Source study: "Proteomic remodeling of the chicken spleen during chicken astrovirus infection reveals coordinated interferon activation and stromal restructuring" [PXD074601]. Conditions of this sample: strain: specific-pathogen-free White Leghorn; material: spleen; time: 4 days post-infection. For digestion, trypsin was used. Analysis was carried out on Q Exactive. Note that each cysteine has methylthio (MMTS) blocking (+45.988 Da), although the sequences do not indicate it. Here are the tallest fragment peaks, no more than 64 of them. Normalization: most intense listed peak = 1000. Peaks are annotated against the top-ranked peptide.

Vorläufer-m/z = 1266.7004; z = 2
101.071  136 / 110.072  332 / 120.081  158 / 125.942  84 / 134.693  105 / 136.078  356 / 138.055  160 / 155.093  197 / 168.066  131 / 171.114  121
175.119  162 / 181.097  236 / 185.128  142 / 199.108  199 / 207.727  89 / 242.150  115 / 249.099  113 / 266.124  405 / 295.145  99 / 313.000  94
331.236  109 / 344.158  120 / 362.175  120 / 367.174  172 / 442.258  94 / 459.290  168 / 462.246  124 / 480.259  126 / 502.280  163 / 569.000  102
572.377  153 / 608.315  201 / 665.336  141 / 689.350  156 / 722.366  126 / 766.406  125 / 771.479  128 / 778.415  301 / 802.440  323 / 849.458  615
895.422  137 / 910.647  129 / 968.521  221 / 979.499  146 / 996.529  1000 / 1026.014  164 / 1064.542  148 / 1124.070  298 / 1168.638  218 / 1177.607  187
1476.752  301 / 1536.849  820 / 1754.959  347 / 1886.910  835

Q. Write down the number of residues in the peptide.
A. The peptide is 23 residues long.

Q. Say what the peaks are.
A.
mz,ion
101.071,Imm-Q
110.072,Imm-H
120.081,Imm-F
171.114,internal-GL
185.128,internal-LA
242.150,internal-LQ
249.099,b2-NH3
266.124,b2
331.236,y3
367.174,b3
442.258,y4-NH3
459.290,y4
462.246,b4-H2O
480.259,b4
572.377,y5
608.315,b5
665.336,b6
771.479,y7
778.415,b7
849.458,b8
979.499,b9-NH3
996.529,b9
1536.849,y14
1754.959,y16

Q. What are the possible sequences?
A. {"HQTLQGLAFPLQLDAQQAIQALK": 0.99}